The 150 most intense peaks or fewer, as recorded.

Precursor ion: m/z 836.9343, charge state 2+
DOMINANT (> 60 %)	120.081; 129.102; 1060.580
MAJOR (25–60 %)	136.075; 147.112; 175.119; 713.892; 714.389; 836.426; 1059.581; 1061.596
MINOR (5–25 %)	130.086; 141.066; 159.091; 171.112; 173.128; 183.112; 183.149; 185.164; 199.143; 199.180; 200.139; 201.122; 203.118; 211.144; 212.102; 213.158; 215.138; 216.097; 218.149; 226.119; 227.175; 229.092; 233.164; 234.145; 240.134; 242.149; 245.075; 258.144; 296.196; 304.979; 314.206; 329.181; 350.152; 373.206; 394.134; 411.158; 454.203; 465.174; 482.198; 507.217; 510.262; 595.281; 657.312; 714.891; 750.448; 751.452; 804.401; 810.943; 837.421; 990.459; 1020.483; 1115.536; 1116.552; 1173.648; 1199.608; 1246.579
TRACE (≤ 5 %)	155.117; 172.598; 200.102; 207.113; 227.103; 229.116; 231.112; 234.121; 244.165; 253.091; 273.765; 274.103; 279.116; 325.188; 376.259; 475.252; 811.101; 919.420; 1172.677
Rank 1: LLSLGAQAN[+0.9840]FFHPEK, probability 99%
Chemical formula: C78H117N19O22
Mass error: -4.8 ppm
Intensity explained: 29%
Cleavages seen: 10 of 14
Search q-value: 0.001
Observed mass: 1671.854 Da
Order taken from the database: A6-Q7, P13-E14
Peak labels: 147.112 -> y(1), 373.206 -> y(3), 510.262 -> y(4), 804.401 -> y(6), 919.420 -> y(7), 990.459 -> y(8), 595.281 -> y(10)++, 1246.579 -> y(11), 227.175 -> b(2), 314.206 -> b(3), 129.102 -> y(1)-H2O, 130.086 -> y(1)-NH3, 258.144 -> y(2)-H2O, 296.196 -> b(3)-H2O, 199.180 -> a(2), 242.149 -> LGA internal, 329.181 -> SLGA internal, 120.081 -> immonium F

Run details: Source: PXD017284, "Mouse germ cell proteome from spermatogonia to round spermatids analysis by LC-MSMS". Sample organism: Mus musculus. Experimental condition: material: male germ cells; fraction: fraction 4. The enzyme used for digestion was trypsin. MS instrument: Q Exactive HF | fragmentation: HCD.